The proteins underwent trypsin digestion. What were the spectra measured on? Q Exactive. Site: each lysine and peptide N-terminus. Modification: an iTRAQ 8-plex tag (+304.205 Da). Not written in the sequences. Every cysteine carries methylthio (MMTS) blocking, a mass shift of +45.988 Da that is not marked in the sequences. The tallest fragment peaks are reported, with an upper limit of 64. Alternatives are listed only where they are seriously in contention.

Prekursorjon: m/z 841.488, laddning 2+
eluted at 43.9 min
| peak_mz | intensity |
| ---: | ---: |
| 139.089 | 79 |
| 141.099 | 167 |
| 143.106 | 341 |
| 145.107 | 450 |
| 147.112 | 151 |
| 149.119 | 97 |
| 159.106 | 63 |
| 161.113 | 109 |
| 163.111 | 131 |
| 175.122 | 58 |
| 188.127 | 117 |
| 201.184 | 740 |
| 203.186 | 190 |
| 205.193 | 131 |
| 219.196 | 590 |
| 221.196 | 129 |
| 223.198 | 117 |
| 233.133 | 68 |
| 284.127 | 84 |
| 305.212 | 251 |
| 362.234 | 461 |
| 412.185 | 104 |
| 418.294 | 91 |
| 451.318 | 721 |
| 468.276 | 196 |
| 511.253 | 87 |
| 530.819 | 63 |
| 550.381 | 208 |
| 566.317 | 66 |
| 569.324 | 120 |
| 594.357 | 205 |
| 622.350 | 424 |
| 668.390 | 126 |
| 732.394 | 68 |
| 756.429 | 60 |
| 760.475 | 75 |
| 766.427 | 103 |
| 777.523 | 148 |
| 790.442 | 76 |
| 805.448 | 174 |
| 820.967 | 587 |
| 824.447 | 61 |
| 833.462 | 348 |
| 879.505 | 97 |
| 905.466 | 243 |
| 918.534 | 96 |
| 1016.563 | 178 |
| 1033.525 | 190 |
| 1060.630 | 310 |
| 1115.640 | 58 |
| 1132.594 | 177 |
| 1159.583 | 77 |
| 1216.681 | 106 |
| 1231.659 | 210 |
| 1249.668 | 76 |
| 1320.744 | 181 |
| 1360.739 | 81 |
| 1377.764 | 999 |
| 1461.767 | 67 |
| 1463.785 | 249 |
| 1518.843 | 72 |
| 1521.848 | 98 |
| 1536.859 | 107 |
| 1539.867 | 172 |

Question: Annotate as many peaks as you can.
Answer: 451.32 is y1 +K | 550.38 is y2 +V | 1060.63 is y7 | 530.82 is y7^2 | 1320.74 is y9 +PY | 362.23 is b1 +G | 622.35 is b3 +PY | 790.44 is b5 +PA | 905.47 is b6 +D | 1033.53 is b7 +Q | 1132.59 is b8 +V | 1231.66 is b9 +V | 594.36 is a3 | 412.19 is internal PADQ | 511.25 is internal PADQV | 305.21 is intact tag

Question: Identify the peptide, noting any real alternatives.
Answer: GPYPADQVVK (99%)
Apparently also in the isolation window: YTVHIEADK [z=2] - 569.32 is b2 | 668.39 is b3 | 766.43 is y4 | 805.45 is b4 | 879.51 is y5 | 918.53 is b5 | 1016.56 is y6 | 1115.64 is y7 | 1216.68 is y8